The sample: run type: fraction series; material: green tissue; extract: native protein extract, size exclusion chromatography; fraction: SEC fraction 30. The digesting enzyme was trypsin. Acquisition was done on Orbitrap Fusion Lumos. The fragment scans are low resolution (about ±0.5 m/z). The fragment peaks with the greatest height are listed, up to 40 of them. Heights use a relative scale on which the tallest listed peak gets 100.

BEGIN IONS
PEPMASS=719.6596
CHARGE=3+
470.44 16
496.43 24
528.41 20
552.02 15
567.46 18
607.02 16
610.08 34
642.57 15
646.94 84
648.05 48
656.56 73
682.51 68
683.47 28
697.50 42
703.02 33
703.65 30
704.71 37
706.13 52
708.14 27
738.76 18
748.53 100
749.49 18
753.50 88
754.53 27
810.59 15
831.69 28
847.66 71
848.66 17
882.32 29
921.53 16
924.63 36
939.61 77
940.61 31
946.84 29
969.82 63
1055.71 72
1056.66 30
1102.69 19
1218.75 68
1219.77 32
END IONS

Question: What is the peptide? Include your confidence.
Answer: SPATNPELNMYWADATM[+15.9949]TK
Confidence: almost certain

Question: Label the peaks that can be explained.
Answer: 470.44 [y(8) 2+] | 496.43 [y(4)] | 528.41 [b(10) 2+] | 552.02 [y(9) 2+] | 567.46 [y(5)] | 610.08 [b(11) 2+] | 682.51 [y(6)] | 683.47 [y(6) isotope] | 697.50 [b(7)] | 703.02 [b(12) 2+] | 738.76 [b(13) 2+] | 753.50 [y(7)] | 754.53 [y(7) isotope] | 810.59 [b(8)] | 831.69 [b(15) 2+] | 882.32 [b(16) 2+] | 921.53 [y(8)-H2O] | 924.63 [b(9)] | 939.61 [y(8)] | 940.61 [y(8) isotope] | 946.84 [b(17)-H2O 2+] | 1055.71 [b(10)] | 1056.66 [b(10) isotope] | 1102.69 [y(9)] | 1218.75 [b(11)] | 1219.77 [b(11) isotope]

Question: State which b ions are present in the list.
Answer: b7, b8, b9, b10, b11, b12, b13, b15 and b16.

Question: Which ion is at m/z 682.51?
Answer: m/z 682.51 = y(6); the last 6 residues (DATMTK), charge 1+.

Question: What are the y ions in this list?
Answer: y4, y5, y6, y7, y8 and y9.

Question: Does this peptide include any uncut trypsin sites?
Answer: Count: 0.